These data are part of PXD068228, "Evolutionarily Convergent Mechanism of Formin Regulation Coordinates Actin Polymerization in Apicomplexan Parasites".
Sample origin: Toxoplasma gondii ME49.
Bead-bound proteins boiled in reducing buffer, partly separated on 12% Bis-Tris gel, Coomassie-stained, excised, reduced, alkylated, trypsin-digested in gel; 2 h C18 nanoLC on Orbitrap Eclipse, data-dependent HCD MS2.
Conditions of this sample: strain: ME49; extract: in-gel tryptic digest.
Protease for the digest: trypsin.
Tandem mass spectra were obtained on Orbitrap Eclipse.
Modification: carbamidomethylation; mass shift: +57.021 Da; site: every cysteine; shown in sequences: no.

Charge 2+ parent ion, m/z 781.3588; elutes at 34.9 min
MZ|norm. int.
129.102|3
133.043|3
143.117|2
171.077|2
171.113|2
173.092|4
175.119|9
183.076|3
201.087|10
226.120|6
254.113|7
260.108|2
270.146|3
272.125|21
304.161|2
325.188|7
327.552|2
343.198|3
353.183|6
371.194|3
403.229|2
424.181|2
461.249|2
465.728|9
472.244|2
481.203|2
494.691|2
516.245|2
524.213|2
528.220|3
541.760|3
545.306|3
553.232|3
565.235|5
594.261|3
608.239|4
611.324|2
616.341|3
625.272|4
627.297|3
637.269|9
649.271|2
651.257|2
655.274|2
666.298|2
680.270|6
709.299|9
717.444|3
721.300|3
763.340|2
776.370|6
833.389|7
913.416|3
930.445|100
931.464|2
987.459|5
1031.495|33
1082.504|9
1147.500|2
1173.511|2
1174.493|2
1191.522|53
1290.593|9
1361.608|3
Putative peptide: EAAVCTPGCAAAVER, probability 0.99
Calculated mass: 1560.7025 Da | Matched intensity: 72% | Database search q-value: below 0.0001 | Protein match: Phosphatidylinositol 3-and 4-kinase (TGME49_276170, S8F7T2) | Position in protein: 850-864 | Residues whose order the peaks leave open: E1-A2
Peak labels: 133.043 -> Imm-C(cam); 143.117 -> int AV-CO; 171.113 -> int AV; 173.092 -> a2; 175.119 -> y1; 183.076 -> b2-H2O; 201.087 -> b2; 254.113 -> b3-H2O; 260.108 -> int VC; 272.125 -> b3; 304.161 -> y2; 343.198 -> a4; 353.183 -> b4-H2O; 371.194 -> b4; 403.229 -> y3; 465.728 -> y9^2; 516.245 -> y10^2; 528.220 -> int PGCAAA; 545.306 -> y5; 616.341 -> y6; 776.370 -> y7; 833.389 -> y8; 913.416 -> y9-NH3; 930.445 -> y9; 1031.495 -> y10; 1173.511 -> y11-H2O; 1174.493 -> y11-NH3; 1191.522 -> y11; 1290.593 -> y12